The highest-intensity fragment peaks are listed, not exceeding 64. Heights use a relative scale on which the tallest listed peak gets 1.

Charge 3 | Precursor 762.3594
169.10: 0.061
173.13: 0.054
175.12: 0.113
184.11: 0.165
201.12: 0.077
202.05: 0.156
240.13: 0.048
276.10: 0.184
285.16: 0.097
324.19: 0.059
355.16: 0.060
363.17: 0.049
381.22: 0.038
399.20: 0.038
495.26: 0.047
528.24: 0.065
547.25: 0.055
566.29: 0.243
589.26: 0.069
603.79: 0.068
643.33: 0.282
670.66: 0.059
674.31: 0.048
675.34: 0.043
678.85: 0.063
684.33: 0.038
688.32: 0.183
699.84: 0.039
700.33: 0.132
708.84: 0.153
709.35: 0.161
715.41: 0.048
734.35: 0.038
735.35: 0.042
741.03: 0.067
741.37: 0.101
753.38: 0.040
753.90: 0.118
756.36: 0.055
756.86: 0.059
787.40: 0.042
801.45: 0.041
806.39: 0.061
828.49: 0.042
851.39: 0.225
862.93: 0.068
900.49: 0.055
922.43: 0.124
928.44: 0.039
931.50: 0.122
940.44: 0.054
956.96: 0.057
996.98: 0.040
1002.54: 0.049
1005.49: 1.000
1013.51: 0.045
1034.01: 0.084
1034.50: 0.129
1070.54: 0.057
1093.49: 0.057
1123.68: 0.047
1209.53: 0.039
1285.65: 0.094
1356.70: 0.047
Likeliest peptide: [Carbamidomethyl]-AM[Oxidation]PGMLVFRPGDANETSGAYK
Est. probability: 0.85
Also possible: another sequence or form [0.15]
PTMs: carbamidomethylation on the N-terminus and oxidation on M2 | Formula: C98H153N27O32S2 | Monoisotopic mass: 2284.0616 Da | Error: -2.3 ppm | Matched intensity: 47% | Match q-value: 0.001 | Observed mass: 2284.056 Da | Order not fixed by the main ion series: A1-M2, F8-R9, P10-G11, N14-G18, A19-K21
Identified fragments: {"b2": 276.10, "y3": 381.22, "PGML internal": 399.20, "y10^2": 528.24, "y19^3": 670.66, "b6": 674.31, "b13-18^2": 699.84, "b13-17^2": 700.33, "b13^2": 708.84, "b13^2+i": 709.35, "parent-64^3": 741.03, "parent-64^3+i": 741.37, "parent-18^3": 756.36, "y14^2": 756.86, "y15^2": 806.39, "y8-18": 851.39, "y16^2": 862.93, "y9-18": 922.43, "y17^2": 928.44, "y9": 940.44, "y18^2": 956.96, "y19-17^2": 996.98, "y19^2": 1005.49, "y12": 1209.53}

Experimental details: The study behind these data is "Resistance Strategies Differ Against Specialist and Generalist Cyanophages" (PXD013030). Sample conditions: organism: Synechococcus; treatment: cyanophage infection. The protease used was trypsin. Instrument: Q Exactive; fragmentation: HCD.